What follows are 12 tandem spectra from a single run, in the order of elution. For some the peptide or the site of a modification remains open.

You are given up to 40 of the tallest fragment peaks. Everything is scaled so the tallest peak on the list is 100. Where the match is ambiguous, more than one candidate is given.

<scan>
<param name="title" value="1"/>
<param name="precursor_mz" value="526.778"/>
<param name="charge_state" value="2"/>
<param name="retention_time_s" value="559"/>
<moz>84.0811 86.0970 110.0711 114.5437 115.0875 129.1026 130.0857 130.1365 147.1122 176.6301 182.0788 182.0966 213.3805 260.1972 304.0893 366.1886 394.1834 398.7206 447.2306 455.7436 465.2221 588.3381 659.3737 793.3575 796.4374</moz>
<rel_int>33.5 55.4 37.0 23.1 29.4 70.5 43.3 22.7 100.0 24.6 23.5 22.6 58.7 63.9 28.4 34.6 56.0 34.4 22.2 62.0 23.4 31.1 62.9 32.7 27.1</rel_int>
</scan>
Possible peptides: {"AANHAAQELK": "fairly confident", "AANHAAEQLK": "doubtful"}
Another sequence also explains some of the peaks.
Peak assignments, taking the likeliest candidate: imm(K-NH3) 84.0811, imm(L/I) 86.0970, imm(H) 110.0711, a2 115.0875, y1-H2O 129.1026, y1-NH3 130.0857, y1 147.1122, y2 260.1972, a4 366.1886, b4 394.1834, y7^2 398.7206, y8-NH3^2 447.2306, y8^2 455.7436, b5 465.2221, y5 588.3381, y6 659.3737, b8 793.3575, y7 796.4374

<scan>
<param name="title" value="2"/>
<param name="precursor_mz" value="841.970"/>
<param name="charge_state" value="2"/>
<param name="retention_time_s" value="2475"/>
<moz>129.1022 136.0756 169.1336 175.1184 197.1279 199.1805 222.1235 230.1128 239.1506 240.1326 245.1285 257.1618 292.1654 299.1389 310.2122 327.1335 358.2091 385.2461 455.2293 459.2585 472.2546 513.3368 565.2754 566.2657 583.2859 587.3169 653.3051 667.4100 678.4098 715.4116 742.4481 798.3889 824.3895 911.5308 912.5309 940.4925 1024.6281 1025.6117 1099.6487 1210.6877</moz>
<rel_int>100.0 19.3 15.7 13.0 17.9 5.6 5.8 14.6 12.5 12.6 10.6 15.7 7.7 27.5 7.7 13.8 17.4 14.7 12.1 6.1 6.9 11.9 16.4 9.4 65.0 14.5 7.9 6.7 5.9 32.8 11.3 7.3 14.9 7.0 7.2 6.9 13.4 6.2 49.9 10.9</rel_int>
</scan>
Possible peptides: {"YYKQPFITQKPVLG isolated at M+1": "fairly confident"}
Peak assignments: imm(Y) 136.0756, PV-CO internal 169.1336, PV internal 197.1279, TQ internal 230.1128, PF internal 245.1285, KQ internal 257.1618, YK internal 292.1654, a2 299.1389, PVL internal 310.2122, b2 327.1335, TQK internal 358.2091, y4 385.2461, b3 455.2293, PFIT internal 459.2585, y5 513.3368, b4-H2O 565.2754, b4-NH3 566.2657, b4 583.2859, PFITQ internal 587.3169, y12^2 678.4098, PFITQK internal 715.4116, y7 742.4481, b7 940.4925, y10 1099.6487, y11-NH3 1210.6877

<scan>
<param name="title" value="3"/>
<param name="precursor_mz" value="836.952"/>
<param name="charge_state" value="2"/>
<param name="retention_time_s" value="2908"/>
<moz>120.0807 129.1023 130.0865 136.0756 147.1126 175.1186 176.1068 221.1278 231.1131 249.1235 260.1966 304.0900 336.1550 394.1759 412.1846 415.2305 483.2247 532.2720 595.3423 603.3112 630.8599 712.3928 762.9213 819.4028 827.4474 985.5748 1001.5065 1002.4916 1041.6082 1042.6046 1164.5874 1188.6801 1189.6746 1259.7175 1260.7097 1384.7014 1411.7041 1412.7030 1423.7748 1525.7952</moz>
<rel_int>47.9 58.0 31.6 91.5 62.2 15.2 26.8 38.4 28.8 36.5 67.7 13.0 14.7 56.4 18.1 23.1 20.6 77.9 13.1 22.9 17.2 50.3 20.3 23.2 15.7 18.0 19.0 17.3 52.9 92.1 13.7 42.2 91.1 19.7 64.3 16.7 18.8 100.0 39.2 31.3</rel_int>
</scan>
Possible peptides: {"FTYAFGSARPIAEIK isolated at M+2": "fairly confident"}
Peak assignments: imm(F) 120.0807, y1-H2O 129.1023, y1-NH3 130.0865, imm(Y) 136.0756, y1 147.1126, a2 221.1278, b2-H2O 231.1131, b2 249.1235, y2 260.1966, TYA internal 336.1550, b3-H2O 394.1759, b3 412.1846, b4 483.2247, prec-NH3^2 827.4474, y10 1041.6082, y10 M+1 1042.6046, y11 1188.6801, y11 M+1 1189.6746, y12 1259.7175, b13 1411.7041, b13 M+1 1412.7030

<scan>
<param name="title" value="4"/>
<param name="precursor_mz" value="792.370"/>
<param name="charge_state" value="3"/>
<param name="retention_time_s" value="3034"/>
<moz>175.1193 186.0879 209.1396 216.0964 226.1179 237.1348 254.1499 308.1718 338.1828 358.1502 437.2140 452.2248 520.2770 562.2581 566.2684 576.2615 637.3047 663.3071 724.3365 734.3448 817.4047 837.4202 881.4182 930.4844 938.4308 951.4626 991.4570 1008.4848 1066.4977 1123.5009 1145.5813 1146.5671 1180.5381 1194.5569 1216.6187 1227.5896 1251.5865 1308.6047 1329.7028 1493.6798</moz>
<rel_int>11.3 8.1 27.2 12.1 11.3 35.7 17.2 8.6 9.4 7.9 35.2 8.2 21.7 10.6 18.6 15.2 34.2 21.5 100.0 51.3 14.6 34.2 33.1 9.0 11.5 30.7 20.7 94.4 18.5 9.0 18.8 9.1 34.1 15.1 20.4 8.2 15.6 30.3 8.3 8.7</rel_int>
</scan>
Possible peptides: {"HVAEPEAFGQGGWGNLSANNYR isolated at M+1": "confident"}
Peak assignments: y1 175.1193, GQ internal 186.0879, a2 209.1396, b2 237.1348, b3 308.1718, y2 338.1828, WGN internal 358.1502, b4 437.2140, y3 452.2248, b11^2 562.2581, y4 566.2684, y5 637.3047, b6 663.3071, y6 724.3365, b7 734.3448, y7 837.4202, b8 881.4182, b9 938.4308, y8 951.4626, y9-NH3 991.4570, y9 1008.4848, b10 1066.4977, b12 1180.5381, y10 1194.5569, y11 1251.5865, y12 1308.6047, y14 1493.6798

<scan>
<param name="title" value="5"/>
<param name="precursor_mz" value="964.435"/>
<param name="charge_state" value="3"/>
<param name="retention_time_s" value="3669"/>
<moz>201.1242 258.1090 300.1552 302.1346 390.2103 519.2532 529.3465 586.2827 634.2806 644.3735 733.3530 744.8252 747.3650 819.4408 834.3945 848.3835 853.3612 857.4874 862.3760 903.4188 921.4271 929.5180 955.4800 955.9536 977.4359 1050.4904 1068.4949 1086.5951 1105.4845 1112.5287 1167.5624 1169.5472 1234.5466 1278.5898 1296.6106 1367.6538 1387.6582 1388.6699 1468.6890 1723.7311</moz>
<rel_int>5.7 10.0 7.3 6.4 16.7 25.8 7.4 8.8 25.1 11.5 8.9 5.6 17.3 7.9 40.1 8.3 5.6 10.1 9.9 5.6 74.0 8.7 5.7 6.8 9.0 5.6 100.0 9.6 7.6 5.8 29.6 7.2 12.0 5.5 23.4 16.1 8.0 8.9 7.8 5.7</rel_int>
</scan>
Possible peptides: {"AEKQEFDEQESTTAEVFSSLDEGASR isolated at M+1": "confident"}
Peak assignments: SL internal 201.1242, QE internal 258.1090, AEV internal 300.1552, TAE internal 302.1346, y4 390.2103, y5 519.2532, b5 586.2827, y6 634.2806, b6 733.3530, y7 747.3650, y8 834.3945, b7 848.3835, b15-H2O^2 853.3612, b15^2 862.3760, y9-H2O 903.4188, y9 921.4271, b8 977.4359, y10-H2O 1050.4904, y10 1068.4949, b9 1105.4845, y11 1167.5624, y12-H2O 1278.5898, y12 1296.6106, y13 1367.6538, y14 1468.6890, b15 1723.7311

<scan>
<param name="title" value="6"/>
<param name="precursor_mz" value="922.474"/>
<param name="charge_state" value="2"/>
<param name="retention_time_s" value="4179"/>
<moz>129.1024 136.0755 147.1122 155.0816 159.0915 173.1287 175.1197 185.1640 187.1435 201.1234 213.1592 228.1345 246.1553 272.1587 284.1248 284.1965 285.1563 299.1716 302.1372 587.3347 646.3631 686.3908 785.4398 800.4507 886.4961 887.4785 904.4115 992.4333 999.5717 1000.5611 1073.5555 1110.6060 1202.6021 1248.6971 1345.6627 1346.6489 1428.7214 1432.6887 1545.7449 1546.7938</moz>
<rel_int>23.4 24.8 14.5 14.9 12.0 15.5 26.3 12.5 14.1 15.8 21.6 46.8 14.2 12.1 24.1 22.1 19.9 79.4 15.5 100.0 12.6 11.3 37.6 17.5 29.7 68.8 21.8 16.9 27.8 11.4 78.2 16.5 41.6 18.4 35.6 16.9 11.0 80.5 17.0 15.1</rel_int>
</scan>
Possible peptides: {"INALSE(+14.02)EWSNVPMLAR": "fairly confident"}
Peak assignments: imm(W) 159.0915, LS-CO internal 173.1287, y1 175.1197, LS internal 201.1234, b2 228.1345, y2 246.1553, ALS internal 272.1587, b3 299.1716, y5 587.3347, y7 800.4507, y8 887.4785, y9 1073.5555, y10 1202.6021, y11 1345.6627, y12 1432.6887

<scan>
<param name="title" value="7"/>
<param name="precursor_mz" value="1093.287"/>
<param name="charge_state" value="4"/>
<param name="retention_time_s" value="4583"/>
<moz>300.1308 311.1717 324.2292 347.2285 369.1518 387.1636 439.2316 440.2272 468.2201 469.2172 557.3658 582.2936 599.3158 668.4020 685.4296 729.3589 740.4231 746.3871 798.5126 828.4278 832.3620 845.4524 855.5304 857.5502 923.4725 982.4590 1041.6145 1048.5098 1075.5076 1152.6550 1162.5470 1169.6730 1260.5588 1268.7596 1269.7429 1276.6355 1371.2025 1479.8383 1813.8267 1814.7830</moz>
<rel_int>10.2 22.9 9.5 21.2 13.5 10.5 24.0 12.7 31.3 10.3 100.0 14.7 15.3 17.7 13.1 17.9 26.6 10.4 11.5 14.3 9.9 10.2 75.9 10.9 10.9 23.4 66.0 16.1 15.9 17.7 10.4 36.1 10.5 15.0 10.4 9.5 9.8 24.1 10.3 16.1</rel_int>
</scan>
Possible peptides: {"NQGSVLFVDDPEGGNVYDPEREDQINPNVQWGLQPIISK isolated at M+3": "tentative", "NQGSVLFVDDPEGGN(+0.98)VYDPEREDQINPNVQWGLQPIISK isolated at M+2": "doubtful", "NQGSVLFVDDPEGGNVYDPEREDQIN(+0.98)PNVQWGLQPIISK isolated at M+2": "doubtful"}
Deamidation and a 13C precursor both add about 1 Da.
Peak assignments, taking the likeliest candidate: b3 300.1308, PNV internal 311.1717, PII internal 324.2292, y3 347.2285, b4-H2O 369.1518, b4 387.1636, INPN internal 439.2316, b5-H2O 468.2201, y5 557.3658, b6-NH3 582.2936, b6 599.3158, y6-NH3 668.4020, y6 685.4296, b7-NH3 729.3589, y13^2 740.4231, b7 746.3871, y7 798.5126, b8-NH3 828.4278, b8 845.4524, y8 855.5304, y9 1041.6145, b10 1075.5076, y10-NH3 1152.6550, y10 1169.6730, y13 1479.8383

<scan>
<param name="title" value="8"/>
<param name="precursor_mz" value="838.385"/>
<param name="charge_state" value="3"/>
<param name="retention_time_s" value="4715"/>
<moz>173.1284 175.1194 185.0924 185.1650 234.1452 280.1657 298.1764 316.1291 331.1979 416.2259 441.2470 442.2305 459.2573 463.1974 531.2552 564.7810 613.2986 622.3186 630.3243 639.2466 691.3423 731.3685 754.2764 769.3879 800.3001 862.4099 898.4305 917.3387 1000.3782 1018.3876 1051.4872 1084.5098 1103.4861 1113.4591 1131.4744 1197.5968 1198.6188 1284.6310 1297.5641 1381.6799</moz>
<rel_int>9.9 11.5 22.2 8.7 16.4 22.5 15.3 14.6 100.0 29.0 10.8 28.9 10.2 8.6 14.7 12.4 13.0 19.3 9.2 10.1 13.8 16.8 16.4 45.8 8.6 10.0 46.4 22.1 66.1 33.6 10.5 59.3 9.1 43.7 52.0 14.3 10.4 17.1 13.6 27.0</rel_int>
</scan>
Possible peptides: {"AEWHDDYTLPSLWEFYQPSK isolated at M+1": "confident"}
Peak assignments: PS internal 185.0924, y2 234.1452, LPS-H2O internal 280.1657, LPS internal 298.1764, EW internal 316.1291, y3 331.1979, y4-H2O 441.2470, y4-NH3 442.2305, y4 459.2573, WEF internal 463.1974, PSLWE internal 613.2986, y5 622.3186, b5 639.2466, y11^2 691.3423, b6 754.2764, y6 769.3879, y7 898.4305, b7 917.3387, b8-H2O 1000.3782, b8 1018.3876, y8 1084.5098, a9 1103.4861, b9-H2O 1113.4591, b9 1131.4744, y9 1197.5968, y10 1284.6310, y11 1381.6799

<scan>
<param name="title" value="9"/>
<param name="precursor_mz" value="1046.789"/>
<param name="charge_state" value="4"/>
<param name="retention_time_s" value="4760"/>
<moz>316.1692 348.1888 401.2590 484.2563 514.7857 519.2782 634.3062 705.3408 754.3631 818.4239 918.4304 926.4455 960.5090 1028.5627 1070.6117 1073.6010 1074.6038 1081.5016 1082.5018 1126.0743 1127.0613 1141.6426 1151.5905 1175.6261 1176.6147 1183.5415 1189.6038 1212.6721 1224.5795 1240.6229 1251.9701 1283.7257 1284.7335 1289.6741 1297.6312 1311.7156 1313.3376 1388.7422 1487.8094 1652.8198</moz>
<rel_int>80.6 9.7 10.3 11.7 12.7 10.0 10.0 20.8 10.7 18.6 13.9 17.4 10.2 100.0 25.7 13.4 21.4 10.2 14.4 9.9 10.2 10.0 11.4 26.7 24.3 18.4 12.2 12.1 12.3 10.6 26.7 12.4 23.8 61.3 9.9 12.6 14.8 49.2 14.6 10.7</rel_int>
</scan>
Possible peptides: {"MIALSVDGAASHAEWIKDINEVQNTVVNFPIIADEDKK isolated at M+3": "doubtful", "MLALSVDGAASHAEWIKDINEVQNTVVNFPIIADEDKK isolated at M+3": "doubtful", "MIALSVDGAASHAEWIKDIN(+0.98)EVQNTVVNFPIIADEDKK isolated at M+2": "doubtful", "MIALSVDGAASHAEWIKDINEVQN(+0.98)TVVNFPIIADEDKK isolated at M+2": "doubtful"}
Peak assignments, taking the likeliest candidate: b3 316.1692, y9^2 514.7857, y4 519.2782, y5 634.3062, y6 705.3408, y7 818.4239, y9 1028.5627, y10 1175.6261, y32^3 1189.6038, y11 1289.6741, y12 1388.7422, y13 1487.8094, b16 1652.8198

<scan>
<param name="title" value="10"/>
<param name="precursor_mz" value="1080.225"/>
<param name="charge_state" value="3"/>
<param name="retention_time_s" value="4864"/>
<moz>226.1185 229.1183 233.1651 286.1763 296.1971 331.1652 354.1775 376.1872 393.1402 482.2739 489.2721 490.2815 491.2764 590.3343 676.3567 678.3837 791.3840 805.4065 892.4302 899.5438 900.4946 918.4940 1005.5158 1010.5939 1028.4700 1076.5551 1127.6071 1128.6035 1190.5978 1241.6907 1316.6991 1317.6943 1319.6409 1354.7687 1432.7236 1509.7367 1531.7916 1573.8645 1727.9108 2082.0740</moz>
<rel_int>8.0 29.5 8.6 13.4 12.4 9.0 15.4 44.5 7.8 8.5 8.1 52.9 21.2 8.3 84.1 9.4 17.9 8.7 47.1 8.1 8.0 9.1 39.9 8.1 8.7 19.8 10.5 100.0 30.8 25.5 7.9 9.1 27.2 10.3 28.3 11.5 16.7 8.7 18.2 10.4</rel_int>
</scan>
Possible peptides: {"DIFINDYFKPQQPVVLENAITDWPAFR isolated at M+2": "confident"}
Peak assignments: PQ internal 226.1185, b2 229.1183, AIT internal 286.1763, PVV internal 296.1971, PQQ internal 354.1775, b3 376.1872, NDY internal 393.1402, KPQQ internal 482.2739, b4 489.2721, y4 490.2815, y5 676.3567, y6 791.3840, y7 892.4302, y8 1005.5158, b8 1028.4700, y9 1076.5551, y10 1190.5978, y11 1319.6409, y12 1432.7236, b12 1509.7367, y13 1531.7916, y15 1727.9108

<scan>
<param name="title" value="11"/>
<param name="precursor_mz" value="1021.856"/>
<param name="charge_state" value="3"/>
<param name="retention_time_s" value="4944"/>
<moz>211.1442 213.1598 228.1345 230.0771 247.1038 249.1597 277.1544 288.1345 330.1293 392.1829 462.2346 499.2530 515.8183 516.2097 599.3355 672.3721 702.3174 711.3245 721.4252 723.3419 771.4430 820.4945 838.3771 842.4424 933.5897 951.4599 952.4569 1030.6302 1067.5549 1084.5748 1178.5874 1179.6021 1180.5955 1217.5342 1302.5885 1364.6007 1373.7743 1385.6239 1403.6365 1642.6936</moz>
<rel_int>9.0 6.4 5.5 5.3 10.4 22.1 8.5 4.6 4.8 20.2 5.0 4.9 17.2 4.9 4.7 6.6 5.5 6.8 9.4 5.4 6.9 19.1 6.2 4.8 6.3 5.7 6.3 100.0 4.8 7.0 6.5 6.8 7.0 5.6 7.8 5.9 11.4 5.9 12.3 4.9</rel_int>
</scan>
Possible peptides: {"IYDYFEDDKLTWVDDIPIVNTFVLK isolated at M+2": "fairly confident"}
Peak assignments: IP internal 211.1442, IV internal 213.1598, a2 249.1597, b2 277.1544, TW internal 288.1345, VDD internal 330.1293, b3 392.1829, VNTF internal 462.2346, y9^2 515.8183, WVDD internal 516.2097, PIVNTF internal 672.3721, b5 702.3174, y6 721.4252, y7 820.4945, y9 1030.6302, b10 1302.5885, y12 1373.7743, b11-H2O 1385.6239, b11 1403.6365

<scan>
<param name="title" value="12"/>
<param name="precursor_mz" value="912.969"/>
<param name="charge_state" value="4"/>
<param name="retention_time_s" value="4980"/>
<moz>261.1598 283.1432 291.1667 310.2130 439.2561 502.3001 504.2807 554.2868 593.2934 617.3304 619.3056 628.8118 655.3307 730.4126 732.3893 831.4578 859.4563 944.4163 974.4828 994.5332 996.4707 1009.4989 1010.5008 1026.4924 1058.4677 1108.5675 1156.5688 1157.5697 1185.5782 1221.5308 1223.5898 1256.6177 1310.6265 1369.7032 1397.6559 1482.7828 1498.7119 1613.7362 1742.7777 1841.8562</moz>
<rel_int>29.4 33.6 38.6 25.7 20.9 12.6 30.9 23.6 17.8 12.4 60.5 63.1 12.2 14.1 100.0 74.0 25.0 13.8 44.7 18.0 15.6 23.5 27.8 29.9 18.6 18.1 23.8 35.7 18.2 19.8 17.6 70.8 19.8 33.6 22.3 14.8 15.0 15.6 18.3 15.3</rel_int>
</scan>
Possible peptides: {"LFIQDLEDPNALLIPIVEDTSSDNYVIDNVGSK isolated at M+2": "confident"}
Peak assignments: b2 261.1598, PNA internal 283.1432, y3 291.1667, PIV internal 310.2130, PIVE internal 439.2561, b4 502.3001, y5 504.2807, PIVED internal 554.2868, b5 617.3304, y6 619.3056, PIVEDT internal 655.3307, b6 730.4126, y7 732.3893, y8 831.4578, b7 859.4563, b8 974.4828, y19^2 1026.4924, y10 1108.5675, b10 1185.5782, y11 1223.5898, b11 1256.6177, y12 1310.6265, b12 1369.7032, y13 1397.6559, b13 1482.7828, y14 1498.7119, y15 1613.7362, y16 1742.7777, y17 1841.8562

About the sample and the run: Biological source: Maribacter sp. MAR_2009_72. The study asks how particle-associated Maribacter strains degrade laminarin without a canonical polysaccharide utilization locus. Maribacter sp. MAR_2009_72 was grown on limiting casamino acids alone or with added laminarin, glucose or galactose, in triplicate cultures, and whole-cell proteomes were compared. Experimental condition: strain: MAR_2009_72 (DSM 29384); material: cells; medium: HaHa_100V with 0.3 g/L casamino acids; treatment: galactose; dose: 2 g/L; time: harvest at OD600 0.25. Proteins were digested with trypsin. Instrument and fragmentation method: Q Exactive HF, HCD.